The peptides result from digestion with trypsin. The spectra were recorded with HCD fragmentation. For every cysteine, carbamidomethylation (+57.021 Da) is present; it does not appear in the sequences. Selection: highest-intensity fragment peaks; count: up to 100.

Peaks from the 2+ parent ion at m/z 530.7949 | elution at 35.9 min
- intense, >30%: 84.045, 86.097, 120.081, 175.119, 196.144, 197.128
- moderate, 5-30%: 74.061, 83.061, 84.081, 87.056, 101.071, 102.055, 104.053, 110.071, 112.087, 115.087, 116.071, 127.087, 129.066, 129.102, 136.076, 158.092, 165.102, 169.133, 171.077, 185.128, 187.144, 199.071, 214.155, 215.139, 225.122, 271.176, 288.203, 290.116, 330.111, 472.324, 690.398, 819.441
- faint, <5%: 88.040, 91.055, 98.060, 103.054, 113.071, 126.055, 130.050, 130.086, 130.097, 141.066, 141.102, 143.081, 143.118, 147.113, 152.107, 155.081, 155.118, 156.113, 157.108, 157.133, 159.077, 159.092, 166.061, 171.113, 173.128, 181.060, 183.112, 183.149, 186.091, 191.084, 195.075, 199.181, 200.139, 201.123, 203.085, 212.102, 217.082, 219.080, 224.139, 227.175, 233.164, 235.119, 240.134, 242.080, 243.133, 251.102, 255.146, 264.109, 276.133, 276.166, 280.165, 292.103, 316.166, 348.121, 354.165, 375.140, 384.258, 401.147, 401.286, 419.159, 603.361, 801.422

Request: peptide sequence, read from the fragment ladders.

The precursor, m/z 530.7949 with charge state 2+, has neutral mass 1059.575 Da.

y ladder from the C-terminus, baseline water + proton = 19.018:
y1 175.119: +156.101 = R
y2 288.203: +113.084 = L/I
y3 401.286: +113.083 = L/I
y4 472.324: +71.038 = A
y5 603.361: +131.037 = M
y6 690.398: +87.037 = S
y7 819.441: +129.043 = E
Difference between MH+ and the last y ion: 241.14 = a gap that fits L/I + Q (order open)

Sequence with mass gaps: <241.14>ESMALLR. I and L are not distinguished.

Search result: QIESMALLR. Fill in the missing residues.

- QI: calculated 241.143, observed 241.14
Calculated mass 1059.575 Da; observed 1059.575 Da.

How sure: 0.99
Assignments: y1 (175.119); y2 (288.203); y3 (401.286); y4 (472.324); y5 (603.361); y6 (690.398); y7 (819.441); y1-H2O (157.108); y1-NH3 (158.092); y2-NH3 (271.176); y3-NH3 (384.258); y7-H2O (801.422); b2-H2O (224.139); b2-NH3 (225.122); b3-NH3 (354.165); a1 (101.071); a2 (214.155); int. SMA (290.116); int. MAL (316.166); int. ESM-H2O (330.111); int. ESM (348.121); int. ESMA (419.159); immonium E-H2O (84.045); immonium L/I (86.097); immonium E (102.055); immonium M (104.053); immonium R-NH3 (112.087)